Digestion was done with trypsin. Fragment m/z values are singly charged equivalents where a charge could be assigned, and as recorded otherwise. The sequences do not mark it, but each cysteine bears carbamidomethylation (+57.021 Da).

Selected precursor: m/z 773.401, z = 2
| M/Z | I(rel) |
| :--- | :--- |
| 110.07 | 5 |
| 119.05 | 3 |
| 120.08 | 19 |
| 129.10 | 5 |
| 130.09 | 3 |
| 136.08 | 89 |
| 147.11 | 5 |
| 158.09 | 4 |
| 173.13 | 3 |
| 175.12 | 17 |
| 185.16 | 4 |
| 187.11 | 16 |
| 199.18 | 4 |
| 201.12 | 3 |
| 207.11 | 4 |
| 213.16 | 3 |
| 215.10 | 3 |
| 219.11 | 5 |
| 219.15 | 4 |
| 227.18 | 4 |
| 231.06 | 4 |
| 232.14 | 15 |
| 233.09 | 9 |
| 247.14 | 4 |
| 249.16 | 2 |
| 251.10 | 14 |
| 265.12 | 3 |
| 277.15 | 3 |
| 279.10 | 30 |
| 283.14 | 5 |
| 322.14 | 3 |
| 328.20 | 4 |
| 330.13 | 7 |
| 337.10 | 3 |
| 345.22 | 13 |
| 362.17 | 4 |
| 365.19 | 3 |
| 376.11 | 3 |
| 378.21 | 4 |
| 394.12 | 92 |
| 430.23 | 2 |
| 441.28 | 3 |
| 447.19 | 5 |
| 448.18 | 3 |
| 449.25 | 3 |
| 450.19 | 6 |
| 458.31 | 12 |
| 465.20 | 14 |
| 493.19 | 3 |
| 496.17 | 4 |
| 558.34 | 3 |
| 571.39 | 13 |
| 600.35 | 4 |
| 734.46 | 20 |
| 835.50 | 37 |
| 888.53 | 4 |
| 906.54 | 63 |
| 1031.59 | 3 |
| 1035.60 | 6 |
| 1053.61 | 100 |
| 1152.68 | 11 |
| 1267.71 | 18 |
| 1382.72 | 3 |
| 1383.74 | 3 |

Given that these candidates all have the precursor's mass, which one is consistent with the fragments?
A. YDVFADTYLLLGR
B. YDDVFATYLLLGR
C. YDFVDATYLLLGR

Answer: B
For the b and y ions, the match counts are 10 for A, 15 for B and 11 for C.

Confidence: 99%
Peak identities: 120.08 Imm-F; 136.08 Imm-Y; 158.09 y1-17; 175.12 y1; 187.11 int(DV-28); 199.18 int(LL-28); 215.10 int(DV); 219.11 int(FA); 219.15 int(VF-28); 227.18 int(LL); 231.06 int(DD); 232.14 y2; 247.14 int(VF); 249.16 int(YL-28); 251.10 a2; 265.12 int(TY); 277.15 int(YL); 279.10 b2; 328.20 y3-17; 330.13 int(DDV); 345.22 y3; 362.17 int(DVF); 376.11 b3-18; 378.21 int(TYL); 394.12 b3; 441.28 y4-17; 458.31 y4; 465.20 a4; 493.19 b4; 571.39 y5; 734.46 y6; 835.50 y7; 888.53 y8-18; 906.54 y8; 1035.60 y9-18; 1053.61 y9; 1152.68 y10; 1267.71 y11; 1382.72 y12